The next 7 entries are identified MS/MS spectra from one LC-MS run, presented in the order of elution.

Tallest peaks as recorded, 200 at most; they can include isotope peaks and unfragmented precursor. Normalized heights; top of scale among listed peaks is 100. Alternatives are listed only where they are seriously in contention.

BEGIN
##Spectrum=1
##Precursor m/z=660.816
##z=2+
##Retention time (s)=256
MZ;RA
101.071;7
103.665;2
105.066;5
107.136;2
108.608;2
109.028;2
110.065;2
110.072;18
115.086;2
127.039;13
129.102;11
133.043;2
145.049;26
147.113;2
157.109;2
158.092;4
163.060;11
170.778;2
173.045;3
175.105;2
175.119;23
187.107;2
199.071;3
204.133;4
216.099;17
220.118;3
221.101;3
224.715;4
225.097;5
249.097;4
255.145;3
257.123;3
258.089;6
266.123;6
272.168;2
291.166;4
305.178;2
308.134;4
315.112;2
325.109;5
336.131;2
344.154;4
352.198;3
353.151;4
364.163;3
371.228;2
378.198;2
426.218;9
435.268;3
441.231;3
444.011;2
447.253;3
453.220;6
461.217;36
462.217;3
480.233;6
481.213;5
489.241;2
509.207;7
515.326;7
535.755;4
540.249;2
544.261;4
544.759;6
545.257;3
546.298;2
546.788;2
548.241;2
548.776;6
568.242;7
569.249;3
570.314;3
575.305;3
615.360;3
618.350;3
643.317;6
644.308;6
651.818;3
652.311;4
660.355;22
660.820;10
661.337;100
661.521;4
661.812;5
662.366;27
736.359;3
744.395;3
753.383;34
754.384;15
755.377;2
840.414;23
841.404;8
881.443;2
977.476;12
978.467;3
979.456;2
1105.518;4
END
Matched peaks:
175.119,y1+ +R
426.218,y4+ +GGH
753.383,y7+ +PMV
840.414,y8+ +S
977.476,y9+ +H
489.241,y9++
1105.518,y10+ +Q
216.099,b2+ +SQ
344.154,b3+ +Q
481.213,b4+ +H
568.242,b5+ +S
157.109,y1-H2O+
158.092,y1-NH3+
736.359,y7-NH3+
480.233,y9-H2O++
544.261,y10-H2O++
544.759,y10-NH3++
199.071,b2-NH3+
453.220,a4+
540.249,a5+
651.818,prec-H2O++
652.311,prec-NH3++
101.071,imm(Q)
110.072,imm(H)
545.257,y10-NH3++ isotope
569.249,b5+ isotope
754.384,y7+ isotope
Candidates, best first:
  SQQHSPMVGGHR (99%)
Organism: Chlamydomonas reinhardtii

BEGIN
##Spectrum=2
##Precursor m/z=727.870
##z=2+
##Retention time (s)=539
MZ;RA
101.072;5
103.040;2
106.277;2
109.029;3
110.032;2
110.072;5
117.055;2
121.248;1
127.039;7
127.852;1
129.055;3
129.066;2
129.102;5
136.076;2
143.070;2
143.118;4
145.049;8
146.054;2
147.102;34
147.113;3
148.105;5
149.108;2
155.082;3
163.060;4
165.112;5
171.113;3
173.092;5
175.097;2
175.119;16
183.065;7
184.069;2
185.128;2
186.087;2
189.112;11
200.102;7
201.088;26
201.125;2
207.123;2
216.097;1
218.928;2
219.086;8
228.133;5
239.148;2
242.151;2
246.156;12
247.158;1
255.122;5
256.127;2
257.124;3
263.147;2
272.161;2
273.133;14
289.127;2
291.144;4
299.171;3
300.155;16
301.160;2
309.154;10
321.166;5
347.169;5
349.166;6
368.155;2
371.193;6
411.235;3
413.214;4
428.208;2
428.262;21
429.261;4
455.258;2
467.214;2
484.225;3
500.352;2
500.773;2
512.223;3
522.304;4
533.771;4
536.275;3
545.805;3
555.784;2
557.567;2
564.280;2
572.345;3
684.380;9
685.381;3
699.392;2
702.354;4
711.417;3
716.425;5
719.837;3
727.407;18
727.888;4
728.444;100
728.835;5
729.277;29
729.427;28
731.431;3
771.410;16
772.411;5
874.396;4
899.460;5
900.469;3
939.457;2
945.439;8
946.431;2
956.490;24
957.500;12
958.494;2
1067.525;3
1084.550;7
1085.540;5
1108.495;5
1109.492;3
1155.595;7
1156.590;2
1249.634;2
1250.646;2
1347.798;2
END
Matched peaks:
175.119,y1+ +R
428.262,y4+ +PGV
684.380,y7+ +GAQ
771.410,y8+ +S
956.490,y10+ +GQ
1084.550,y11+ +Q
1155.595,y12+ +A
201.088,b2+ +AE
300.155,b3+ +V
371.193,b4+ +A
411.235,y4-NH3+
939.457,y10-NH3+
1067.525,y11-NH3+
533.771,y11-H2O++
173.092,a2+
272.161,a3+
216.097,int(SGA)
257.124,int(AQG)
299.171,int(VAQ)
101.072,imm(Q)
301.160,b3+ isotope
429.261,y4+ isotope
685.381,y7+ isotope
772.411,y8+ isotope
957.500,y10+ isotope
1156.590,y12+ isotope
Candidates, best first:
  AEVAQGQSGAQPGVR (99%)
Organism: Chlamydomonas reinhardtii

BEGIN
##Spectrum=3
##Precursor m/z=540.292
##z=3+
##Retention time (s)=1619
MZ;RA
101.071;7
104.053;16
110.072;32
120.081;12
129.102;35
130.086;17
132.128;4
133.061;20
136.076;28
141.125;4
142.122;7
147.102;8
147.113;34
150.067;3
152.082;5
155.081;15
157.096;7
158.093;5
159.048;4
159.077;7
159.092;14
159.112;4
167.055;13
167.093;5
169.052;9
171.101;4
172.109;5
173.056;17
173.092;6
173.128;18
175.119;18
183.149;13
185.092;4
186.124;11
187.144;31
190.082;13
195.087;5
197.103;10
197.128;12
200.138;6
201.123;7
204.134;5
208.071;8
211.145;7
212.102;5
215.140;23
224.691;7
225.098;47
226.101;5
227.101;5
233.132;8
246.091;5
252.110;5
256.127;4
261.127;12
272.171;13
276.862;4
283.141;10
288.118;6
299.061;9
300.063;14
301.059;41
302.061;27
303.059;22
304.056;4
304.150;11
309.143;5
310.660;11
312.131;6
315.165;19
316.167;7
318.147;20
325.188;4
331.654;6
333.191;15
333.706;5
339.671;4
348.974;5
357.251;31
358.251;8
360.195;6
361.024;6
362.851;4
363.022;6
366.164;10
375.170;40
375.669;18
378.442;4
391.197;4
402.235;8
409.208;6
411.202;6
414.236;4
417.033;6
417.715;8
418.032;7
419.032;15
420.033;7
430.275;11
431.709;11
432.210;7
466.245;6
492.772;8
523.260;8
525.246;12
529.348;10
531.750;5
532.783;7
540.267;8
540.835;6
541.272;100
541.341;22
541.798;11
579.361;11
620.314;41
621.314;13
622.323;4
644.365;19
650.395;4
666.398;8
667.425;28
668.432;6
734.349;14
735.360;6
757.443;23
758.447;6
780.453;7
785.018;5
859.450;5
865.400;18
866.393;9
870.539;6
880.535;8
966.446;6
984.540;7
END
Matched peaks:
147.113,y1+ +K
357.251,y3+ +PI
644.365,y6+ +TGE
757.443,y7+ +I
870.539,y8+ +I
225.098,b2+ +SH
312.131,b3+ +S
411.202,b4+ +V
318.147,b6++ +SH
375.170,b7++ +N
431.709,b8++ +I
129.102,y1-H2O+
130.086,y1-NH3+
309.143,b6-H2O++
366.164,b7-H2O++
197.103,a2+
288.118,int(TGE)
110.072,imm(H)
226.101,b2+ isotope
358.251,y3+ isotope
375.669,b7++ isotope
432.210,b8++ isotope
758.447,y7+ isotope
Candidates, best first:
  SHSVSHNIITGEPIK (99%)
Organism: Chlamydomonas reinhardtii

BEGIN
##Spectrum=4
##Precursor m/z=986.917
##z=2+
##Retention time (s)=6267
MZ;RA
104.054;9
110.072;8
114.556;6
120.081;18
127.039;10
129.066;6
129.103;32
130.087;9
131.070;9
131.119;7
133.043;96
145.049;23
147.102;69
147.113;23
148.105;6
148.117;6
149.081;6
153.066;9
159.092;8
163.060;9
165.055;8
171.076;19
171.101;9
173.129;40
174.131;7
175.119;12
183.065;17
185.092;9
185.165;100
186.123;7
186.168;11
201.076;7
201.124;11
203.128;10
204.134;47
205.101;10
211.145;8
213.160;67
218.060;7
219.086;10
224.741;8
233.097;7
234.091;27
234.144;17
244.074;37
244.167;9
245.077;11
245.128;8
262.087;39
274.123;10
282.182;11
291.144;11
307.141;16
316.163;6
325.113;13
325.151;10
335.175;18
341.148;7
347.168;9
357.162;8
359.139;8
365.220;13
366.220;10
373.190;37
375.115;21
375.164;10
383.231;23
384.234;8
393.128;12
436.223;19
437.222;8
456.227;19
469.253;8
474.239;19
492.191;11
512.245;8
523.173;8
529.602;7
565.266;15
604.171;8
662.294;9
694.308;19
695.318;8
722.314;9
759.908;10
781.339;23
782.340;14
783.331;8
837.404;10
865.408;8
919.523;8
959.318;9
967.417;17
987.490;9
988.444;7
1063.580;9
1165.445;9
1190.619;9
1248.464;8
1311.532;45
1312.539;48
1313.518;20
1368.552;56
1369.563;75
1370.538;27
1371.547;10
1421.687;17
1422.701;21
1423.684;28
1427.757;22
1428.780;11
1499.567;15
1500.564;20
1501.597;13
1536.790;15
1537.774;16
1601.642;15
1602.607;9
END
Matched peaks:
147.113,y1+ +K
204.134,y2+ +G
335.175,y3+ +M
436.223,y4+ +T
565.266,y5+ +E
694.308,y6+ +E
781.339,y7+ +S
967.417,y8+ +W
1311.532,y11+ +PSC[Carbamidomethyl]
1368.552,y12+ +G
213.160,b2+ +VI
373.190,b3+ +C[Carbamidomethyl]
474.239,b4+ +T
662.294,b6+ +MG
129.103,y1-H2O+
130.087,y1-NH3+
186.123,y2-H2O+
456.227,b4-H2O+
185.165,a2+
375.115,int(C[Carbamidomethyl]TM-H2O)
393.128,int(C[Carbamidomethyl]TM)
104.054,imm(M)
133.043,imm(C(cam))
159.092,imm(W)
148.117,y1+ isotope
186.168,a2+ isotope
437.222,y4+ isotope
695.318,y6+ isotope
782.340,y7+ isotope
1312.539,y11+ isotope
1369.563,y12+ isotope
Candidates, best first:
  VIC[Carbamidomethyl]TMGPSC[Carbamidomethyl]WSEETMGK (99%)
Organism: Chlamydomonas reinhardtii

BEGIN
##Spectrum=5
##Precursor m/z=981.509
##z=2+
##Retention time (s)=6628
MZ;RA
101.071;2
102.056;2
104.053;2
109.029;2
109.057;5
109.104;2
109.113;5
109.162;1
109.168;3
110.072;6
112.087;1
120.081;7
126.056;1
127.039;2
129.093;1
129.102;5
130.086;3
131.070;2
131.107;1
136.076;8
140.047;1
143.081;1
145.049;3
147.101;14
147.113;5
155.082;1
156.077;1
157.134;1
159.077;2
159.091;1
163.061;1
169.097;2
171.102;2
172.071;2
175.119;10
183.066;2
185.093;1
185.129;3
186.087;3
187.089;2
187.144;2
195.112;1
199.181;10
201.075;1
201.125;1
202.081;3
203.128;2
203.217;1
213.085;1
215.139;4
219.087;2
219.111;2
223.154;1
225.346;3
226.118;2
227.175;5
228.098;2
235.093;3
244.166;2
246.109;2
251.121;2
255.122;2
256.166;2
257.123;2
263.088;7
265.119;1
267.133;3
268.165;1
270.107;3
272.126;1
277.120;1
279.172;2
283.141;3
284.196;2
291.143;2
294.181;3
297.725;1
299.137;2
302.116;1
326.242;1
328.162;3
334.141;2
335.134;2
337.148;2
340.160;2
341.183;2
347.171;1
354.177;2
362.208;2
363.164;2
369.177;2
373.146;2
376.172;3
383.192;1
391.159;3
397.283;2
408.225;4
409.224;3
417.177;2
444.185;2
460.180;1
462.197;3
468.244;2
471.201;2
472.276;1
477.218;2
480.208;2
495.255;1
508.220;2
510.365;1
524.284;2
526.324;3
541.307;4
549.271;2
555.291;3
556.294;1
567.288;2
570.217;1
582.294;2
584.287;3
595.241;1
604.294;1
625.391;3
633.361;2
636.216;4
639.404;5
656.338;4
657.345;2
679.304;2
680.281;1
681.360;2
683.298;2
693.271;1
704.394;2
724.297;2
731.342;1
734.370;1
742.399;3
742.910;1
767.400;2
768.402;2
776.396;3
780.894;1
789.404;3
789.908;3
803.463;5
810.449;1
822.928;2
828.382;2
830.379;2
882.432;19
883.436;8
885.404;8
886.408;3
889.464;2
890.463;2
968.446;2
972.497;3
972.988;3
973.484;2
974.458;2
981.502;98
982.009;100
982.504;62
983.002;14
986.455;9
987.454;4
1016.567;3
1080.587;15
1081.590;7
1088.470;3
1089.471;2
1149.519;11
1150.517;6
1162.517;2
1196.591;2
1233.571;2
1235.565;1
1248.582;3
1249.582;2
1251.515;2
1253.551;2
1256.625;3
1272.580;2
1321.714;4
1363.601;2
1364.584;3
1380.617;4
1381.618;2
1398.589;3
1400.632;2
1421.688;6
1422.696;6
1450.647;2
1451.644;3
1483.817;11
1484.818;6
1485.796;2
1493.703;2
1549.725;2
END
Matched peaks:
175.119,y1+ +R
567.288,y5+
1080.587,y10+
1421.688,y13+ +PED
789.404,y14++ +R
889.464,y16++ +AE
185.129,b2+ +LA
256.166,b3+ +A
541.307,b5+ +ER
767.400,b7+ +PE
882.432,b8+ +D
549.271,y5-H2O+
780.894,y14-NH3++
524.284,b5-NH3+
157.134,a2+
972.497,prec-H2O++
981.502,prec++
272.126,int(AAE)
369.177,int(DVPG)
102.056,imm(E)
112.087,imm(R-NH3)
120.081,imm(F)
136.076,imm(Y)
768.402,b7+ isotope
789.908,y14++ isotope
883.436,b8+ isotope
982.009,prec++ isotope
982.504,prec++ 2nd isotope
983.002,prec++ 3rd isotope
1081.590,y10+ isotope
1422.696,y13+ isotope
Candidates, best first:
  LAAERPEDVPGFIASYAR (90%)
Organism: Chlamydomonas reinhardtii
Apparently also in the isolation window: LLGNNSDVYTGGDTFNFK (2+, m/z 981.47): y1+ 147.113, b2+ 227.175, b3+ 284.196, y2+ 294.181, y3+ 408.225, y4+ 555.291, y5+ 656.338, y8+ 885.404, y9+ 986.455, y10+ 1149.519, y11+ 1248.582, y13+ 1450.647

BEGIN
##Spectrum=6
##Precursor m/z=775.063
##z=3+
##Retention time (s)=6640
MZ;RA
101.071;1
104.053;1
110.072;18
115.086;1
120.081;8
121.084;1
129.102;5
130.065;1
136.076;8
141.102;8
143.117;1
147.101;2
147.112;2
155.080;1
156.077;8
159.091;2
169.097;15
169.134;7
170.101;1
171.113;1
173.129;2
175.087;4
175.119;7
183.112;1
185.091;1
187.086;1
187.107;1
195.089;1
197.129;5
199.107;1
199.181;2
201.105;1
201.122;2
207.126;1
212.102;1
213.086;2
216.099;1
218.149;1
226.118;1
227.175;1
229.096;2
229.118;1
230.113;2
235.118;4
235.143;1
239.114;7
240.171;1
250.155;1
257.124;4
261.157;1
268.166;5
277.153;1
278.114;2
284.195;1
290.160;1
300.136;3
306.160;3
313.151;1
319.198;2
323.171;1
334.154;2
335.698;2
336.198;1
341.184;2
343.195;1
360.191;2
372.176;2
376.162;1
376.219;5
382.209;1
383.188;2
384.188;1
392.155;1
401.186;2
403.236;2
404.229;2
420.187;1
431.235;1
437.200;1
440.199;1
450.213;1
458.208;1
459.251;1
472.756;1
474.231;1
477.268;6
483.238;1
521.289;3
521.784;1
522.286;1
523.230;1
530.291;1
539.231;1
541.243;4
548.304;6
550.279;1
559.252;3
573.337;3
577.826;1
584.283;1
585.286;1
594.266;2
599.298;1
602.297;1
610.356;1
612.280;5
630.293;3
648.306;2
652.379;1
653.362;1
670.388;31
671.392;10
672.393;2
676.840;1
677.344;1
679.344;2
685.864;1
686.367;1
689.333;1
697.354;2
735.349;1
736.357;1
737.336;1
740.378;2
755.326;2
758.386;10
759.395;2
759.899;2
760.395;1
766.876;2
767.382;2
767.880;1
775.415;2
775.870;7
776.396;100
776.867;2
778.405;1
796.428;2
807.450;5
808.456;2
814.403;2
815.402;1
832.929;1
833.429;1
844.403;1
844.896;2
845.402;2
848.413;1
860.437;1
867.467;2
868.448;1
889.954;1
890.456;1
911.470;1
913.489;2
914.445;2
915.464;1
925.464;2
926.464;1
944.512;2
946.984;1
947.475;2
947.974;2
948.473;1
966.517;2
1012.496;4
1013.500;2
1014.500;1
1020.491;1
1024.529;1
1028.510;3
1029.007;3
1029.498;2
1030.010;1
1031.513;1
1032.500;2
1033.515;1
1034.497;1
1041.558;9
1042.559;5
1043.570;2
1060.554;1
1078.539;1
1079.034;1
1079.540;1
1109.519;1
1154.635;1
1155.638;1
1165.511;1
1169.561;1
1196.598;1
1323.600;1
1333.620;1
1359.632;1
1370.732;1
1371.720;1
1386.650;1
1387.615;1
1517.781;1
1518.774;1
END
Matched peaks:
175.119,y1+ +R
573.337,y5+
670.388,y6+ +P
335.698,y6++
807.450,y7+ +H
404.229,y7++
944.512,y8+ +H
472.756,y8++
1041.558,y9+ +P
521.289,y9++
1154.635,y10+ +L
577.826,y10++
1370.732,y12+ +SE
685.864,y12++
1517.781,y13+ +F
832.929,y14++ +F
889.954,y15++ +N
946.984,y16++ +N
1028.510,y17++ +Y
169.097,b2+ +AP
268.166,b3+ +V
431.235,b4+ +Y
459.251,y4-NH3+
652.379,y6-H2O+
653.362,y6-NH3+
1024.529,y9-NH3+
250.155,b3-H2O+
141.102,a2+
240.171,a3+
403.236,a4+
169.134,int(PV-CO)
185.091,int(PS)
197.129,int(PV)
207.126,int(PH-CO)
229.096,int(NN)
235.118,int(PH)
278.114,int(YN)
360.191,int(PVY)
372.176,int(PHH)
376.162,int(NNF)
392.155,int(YNN)
523.230,int(NNFF)
735.349,int(PVYNNF)
110.072,imm(H)
120.081,imm(F)
136.076,imm(Y)
121.084,imm(F) isotope
170.101,b2+ isotope
336.198,y6++ isotope
671.392,y6+ isotope
672.393,y6+ 2nd isotope
686.367,y12++ isotope
736.357,int(PVYNNF) isotope
808.456,y7+ isotope
833.429,y14++ isotope
890.456,y15++ isotope
1029.007,y17++ isotope
1042.559,y9+ isotope
1043.570,y9+ 2nd isotope
1155.638,y10+ isotope
1518.774,y13+ isotope
Candidates, best first:
  APVYNNFFSELPHHPPSTLR (99%)

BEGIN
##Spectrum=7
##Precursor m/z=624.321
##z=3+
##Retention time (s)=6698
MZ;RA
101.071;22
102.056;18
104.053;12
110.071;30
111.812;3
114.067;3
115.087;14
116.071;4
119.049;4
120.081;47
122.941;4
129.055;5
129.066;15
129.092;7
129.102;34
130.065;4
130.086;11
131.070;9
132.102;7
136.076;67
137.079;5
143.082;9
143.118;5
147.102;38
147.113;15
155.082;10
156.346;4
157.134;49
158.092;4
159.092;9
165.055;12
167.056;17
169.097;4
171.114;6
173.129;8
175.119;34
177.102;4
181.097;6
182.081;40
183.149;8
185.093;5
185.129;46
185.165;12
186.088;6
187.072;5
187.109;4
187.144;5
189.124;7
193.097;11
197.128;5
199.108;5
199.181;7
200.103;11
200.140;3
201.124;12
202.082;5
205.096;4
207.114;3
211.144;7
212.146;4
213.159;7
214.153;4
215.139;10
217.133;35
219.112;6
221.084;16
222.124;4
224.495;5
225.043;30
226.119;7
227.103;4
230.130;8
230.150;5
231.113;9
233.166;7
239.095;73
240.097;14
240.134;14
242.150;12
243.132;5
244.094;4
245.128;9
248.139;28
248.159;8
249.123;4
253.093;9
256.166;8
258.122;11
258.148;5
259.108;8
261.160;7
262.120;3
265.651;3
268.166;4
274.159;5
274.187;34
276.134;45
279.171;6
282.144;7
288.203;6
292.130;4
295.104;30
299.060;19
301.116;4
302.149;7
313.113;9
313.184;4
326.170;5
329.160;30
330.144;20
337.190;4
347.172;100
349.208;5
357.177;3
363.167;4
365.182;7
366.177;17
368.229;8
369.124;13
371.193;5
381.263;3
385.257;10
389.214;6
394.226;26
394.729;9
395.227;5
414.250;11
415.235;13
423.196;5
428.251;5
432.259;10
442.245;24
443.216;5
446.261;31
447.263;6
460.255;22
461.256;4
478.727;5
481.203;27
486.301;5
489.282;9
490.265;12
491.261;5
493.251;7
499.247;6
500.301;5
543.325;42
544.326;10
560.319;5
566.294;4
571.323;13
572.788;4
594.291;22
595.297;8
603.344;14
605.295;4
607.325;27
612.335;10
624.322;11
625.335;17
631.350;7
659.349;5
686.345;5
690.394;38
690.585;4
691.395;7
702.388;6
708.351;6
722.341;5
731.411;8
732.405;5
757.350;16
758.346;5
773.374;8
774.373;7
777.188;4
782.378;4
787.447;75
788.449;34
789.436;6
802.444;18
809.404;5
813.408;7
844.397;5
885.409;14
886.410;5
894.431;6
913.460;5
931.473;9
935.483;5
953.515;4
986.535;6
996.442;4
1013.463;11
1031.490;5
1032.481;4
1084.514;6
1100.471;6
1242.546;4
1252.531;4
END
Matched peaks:
175.119,y1+ +R
288.203,y2+ +L
385.257,y3+ +P
486.301,y4+ +T
543.325,y5+ +G
690.394,y6+ +F
787.447,y7+ +P
394.226,y7++
986.535,y10+ +AGA
366.177,b3+ +DIH
481.203,b4+ +D
594.291,b5+ +I
757.350,b6+ +Y
885.409,b7+ +Q
478.727,b8++ +A
1013.463,b9+ +G
1084.514,b10+ +A
158.092,y1-NH3+
368.229,y3-NH3+
337.190,y6-NH3++
813.408,y15-NH3++
996.442,b9-NH3+
201.124,a2+
566.294,a5+
624.322,prec+++
200.103,int(AGA)
226.119,int(GAP)
302.149,int(PFG)
363.167,int(YQA)
101.071,imm(Q)
110.071,imm(H)
120.081,imm(F)
136.076,imm(Y)
137.079,imm(Y) isotope
394.729,y7++ isotope
544.326,y5+ isotope
595.297,b5+ isotope
691.395,y6+ isotope
788.449,y7+ isotope
886.410,b7+ isotope
Candidates, best first:
  DIHDIYQAGAPFGTPLR (99%)

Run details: The biological material was derived from Chlamydomonas reinhardtii. Protease: trypsin. The spectra come from Q Exactive HF, and fragmentation was by HCD.